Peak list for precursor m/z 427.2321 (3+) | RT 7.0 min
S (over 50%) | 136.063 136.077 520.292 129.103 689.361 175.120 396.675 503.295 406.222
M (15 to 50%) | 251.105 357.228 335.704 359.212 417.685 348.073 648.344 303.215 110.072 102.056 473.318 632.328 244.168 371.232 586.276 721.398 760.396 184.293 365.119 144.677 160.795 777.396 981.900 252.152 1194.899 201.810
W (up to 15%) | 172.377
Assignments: 102.056 imm. E, 136.077 imm. Y, 175.120 y1, 252.152 y4^2, 303.215 y2, 357.228 b3, 503.295 y4, 520.292 b4, 648.344 b6, 689.361 y6, 760.396 y7, 777.396 b7
Peptide: RSLYAGEAEKR
Est. probability: 99%
Mods: none
Precursor error: +5.0 ppm
Explained intensity: 42%
Bond coverage: 7 of 10
Protein's organism: Acididesulfobacillus acetoxydans
Residues whose order the peaks leave open: R1-L3, A8-E9

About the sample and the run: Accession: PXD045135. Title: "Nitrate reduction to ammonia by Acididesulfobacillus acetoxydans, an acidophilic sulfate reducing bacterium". The biological source of the sample is Acididesulfobacillus acetoxydans. Conditions of this sample: strain: DSM 29876; material: cells; medium: anoxic basal medium with glycerol and yeast extract; time: mid-exponential phase; treatment: sulfate as electron acceptor (20 mM sulfate). Peptides were produced with trypsin as the protease. Fragmentation was carried out by HCD, with Orbitrap Exploris 480 as the instrument.